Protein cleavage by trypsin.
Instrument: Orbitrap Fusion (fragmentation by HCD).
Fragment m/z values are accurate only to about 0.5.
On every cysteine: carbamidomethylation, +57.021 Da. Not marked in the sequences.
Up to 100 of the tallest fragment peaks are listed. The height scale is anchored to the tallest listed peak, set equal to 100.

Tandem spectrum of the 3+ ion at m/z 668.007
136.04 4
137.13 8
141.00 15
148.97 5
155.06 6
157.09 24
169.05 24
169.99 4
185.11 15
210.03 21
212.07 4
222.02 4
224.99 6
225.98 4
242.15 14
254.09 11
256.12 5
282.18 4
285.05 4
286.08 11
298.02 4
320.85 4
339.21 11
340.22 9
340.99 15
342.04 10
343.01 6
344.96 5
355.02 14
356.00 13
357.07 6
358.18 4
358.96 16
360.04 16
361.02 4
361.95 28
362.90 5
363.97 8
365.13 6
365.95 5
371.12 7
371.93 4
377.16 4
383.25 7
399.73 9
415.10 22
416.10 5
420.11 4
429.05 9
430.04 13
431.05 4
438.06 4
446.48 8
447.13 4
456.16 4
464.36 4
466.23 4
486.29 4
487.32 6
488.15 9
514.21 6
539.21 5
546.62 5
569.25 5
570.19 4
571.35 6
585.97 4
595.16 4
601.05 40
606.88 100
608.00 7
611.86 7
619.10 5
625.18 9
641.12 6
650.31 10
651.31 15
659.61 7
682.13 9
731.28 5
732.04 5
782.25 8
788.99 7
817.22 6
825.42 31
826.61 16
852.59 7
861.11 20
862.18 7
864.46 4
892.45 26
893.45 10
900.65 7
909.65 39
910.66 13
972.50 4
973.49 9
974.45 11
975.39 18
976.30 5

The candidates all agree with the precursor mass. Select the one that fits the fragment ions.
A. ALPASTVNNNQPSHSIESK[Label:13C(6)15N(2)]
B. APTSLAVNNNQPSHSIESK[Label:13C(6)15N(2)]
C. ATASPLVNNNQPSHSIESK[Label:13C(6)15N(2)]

(A)
In terms of matched b and y ions, the counts are 17 for A, 13 for B and 11 for C.

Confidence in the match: confident
Assigned peaks:
155.06,y1
157.09,a2
185.11,b2
242.15,y2
254.09,a3
282.18,b3
340.99,y9(3+)
371.12,y3
488.15,y13(3+)
571.35,y5
606.88,y17(3+)
625.18,y11(2+)
682.13,y12(2+)
825.42,y15(2+)
861.11,y16(2+)
892.45,y8
893.45,y8 13C
909.65,y17(2+)